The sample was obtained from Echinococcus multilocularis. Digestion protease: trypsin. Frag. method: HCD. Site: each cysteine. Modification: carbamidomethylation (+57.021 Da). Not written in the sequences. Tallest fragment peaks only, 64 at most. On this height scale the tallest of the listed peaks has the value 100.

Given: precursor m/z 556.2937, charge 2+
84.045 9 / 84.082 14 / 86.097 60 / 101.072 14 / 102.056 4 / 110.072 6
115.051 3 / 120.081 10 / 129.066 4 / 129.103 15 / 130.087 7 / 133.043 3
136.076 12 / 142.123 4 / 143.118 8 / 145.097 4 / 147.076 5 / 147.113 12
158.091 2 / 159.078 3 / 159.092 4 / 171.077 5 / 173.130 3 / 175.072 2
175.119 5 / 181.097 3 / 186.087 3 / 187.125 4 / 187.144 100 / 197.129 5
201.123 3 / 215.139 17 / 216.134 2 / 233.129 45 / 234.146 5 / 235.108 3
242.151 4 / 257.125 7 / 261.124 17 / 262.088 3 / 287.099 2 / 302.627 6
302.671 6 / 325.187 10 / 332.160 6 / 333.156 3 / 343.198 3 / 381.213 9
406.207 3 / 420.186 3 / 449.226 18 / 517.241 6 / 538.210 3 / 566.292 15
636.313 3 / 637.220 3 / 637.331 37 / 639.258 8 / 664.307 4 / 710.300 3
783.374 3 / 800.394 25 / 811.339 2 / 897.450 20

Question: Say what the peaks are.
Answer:
ion	m/z
imm Q-NH3	84.05
imm K-NH3	84.08
imm L/I	86.10
imm Q	101.07
imm F	120.08
y1-H2O	129.10
y1-NH3	130.09
imm Y	136.08
y1	147.11
GQ-CO internal	158.09
GQ internal	186.09
a2	187.14
b2-H2O	197.13
b2	215.14
y2-H2O	216.13
PY-CO internal	233.13
y2	234.15
YA internal	235.11
AGQ internal	257.13
PY internal	261.12
PYA internal	332.16
GQF internal	333.16
y3	381.21
YAGQ internal	420.19
y8 2+	449.23
PYAGQ internal	517.24
y5	566.29
y6	637.33
PYAGQF internal	664.31
y7-NH3	783.37
y7	800.39
y8	897.45

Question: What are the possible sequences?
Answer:
#1 TLPYAGQFSK: 99%
Looks chimeric with: GAITIIGGGDTATCCAK, 3+, precursor 555.94. Ions: b2 129.07, b3 242.15, b4 343.20, y4 538.21, y5 639.26, y6 710.30, y7 811.34